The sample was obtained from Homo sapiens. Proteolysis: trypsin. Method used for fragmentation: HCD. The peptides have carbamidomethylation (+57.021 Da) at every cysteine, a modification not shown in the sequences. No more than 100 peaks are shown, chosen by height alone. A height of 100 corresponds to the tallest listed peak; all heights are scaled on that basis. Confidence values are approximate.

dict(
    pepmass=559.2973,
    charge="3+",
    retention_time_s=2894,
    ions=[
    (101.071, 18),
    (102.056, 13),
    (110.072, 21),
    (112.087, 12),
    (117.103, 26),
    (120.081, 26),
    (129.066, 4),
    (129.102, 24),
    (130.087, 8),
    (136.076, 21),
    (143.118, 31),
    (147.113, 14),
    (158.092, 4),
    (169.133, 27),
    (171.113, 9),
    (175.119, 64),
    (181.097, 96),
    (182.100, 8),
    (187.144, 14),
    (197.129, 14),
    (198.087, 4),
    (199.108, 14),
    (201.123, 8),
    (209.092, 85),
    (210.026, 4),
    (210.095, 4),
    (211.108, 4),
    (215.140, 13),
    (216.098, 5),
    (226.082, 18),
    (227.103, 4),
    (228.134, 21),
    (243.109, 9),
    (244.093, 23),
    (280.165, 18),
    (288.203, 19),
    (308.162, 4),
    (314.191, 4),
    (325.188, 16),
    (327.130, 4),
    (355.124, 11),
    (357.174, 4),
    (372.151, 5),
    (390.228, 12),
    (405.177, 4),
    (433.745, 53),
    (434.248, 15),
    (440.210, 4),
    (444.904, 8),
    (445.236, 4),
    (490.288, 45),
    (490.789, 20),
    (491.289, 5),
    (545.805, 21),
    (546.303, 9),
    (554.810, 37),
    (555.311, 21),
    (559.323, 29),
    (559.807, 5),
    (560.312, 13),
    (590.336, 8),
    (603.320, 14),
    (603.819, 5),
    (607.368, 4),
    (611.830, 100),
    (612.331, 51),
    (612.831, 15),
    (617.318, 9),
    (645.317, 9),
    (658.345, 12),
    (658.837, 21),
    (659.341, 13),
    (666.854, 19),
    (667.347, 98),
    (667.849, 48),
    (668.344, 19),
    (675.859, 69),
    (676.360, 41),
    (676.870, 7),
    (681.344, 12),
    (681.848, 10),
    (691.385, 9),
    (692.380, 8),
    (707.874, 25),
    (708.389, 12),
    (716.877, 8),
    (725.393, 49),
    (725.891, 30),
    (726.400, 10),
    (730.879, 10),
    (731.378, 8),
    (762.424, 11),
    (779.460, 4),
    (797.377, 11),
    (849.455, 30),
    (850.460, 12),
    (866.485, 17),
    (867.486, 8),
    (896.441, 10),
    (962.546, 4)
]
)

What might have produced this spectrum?
EPVQNEISATYIRR
Confidence in the match: almost certain

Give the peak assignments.
mz,ion
101.071,imm(Q)
102.056,a1
112.087,imm(R-17)
136.076,imm(Y)
158.092,y1-17
169.133,int. PV-28
175.119,y1
197.129,int. PV
199.108,a2
201.123,int. IS
209.092,b2-18
210.095,b2-18 iso1
216.098,int. NE-28
226.082,int. NE-18
227.103,b2
228.134,int. VQ
243.109,int. QN
244.093,int. NE
308.162,b3-18
314.191,y2-17
325.188,int. PVQ
357.174,int. NEI
372.151,int. QNE
390.228,y6^2
433.745,y7^2
434.248,y7^2 iso1
490.288,y8^2
490.789,y8^2 iso1
491.289,y8^2 iso2
545.805,y9-18^2
546.303,y9-18^2 iso1
554.810,y9^2
555.311,y9^2 iso1
590.336,y4-17
603.320,y10-17^2
603.819,y10-17^2 iso1
607.368,y4
611.830,y10^2
612.331,y10^2 iso1
612.831,y10^2 iso2
666.854,y11-18^2
667.347,y11-17^2
667.849,y11-17^2 iso1
675.859,y11^2
676.360,y11^2 iso1
691.385,y5-17
716.877,y12-17^2
725.393,y12^2
725.891,y12^2 iso1
762.424,y6-17
849.455,y7-17
850.460,y7-17 iso1
866.485,y7
867.486,y7 iso1
962.546,y8-17

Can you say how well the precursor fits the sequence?
Theory gives m/z 559.2969; the error is then +0.7 ppm.

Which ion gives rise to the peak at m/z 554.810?
m/z 554.810 is due to y9^2, that is, the last 9 residues (EISATYIRR), charge 2+.

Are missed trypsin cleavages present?
Yes; the enzyme missed 1, after R13.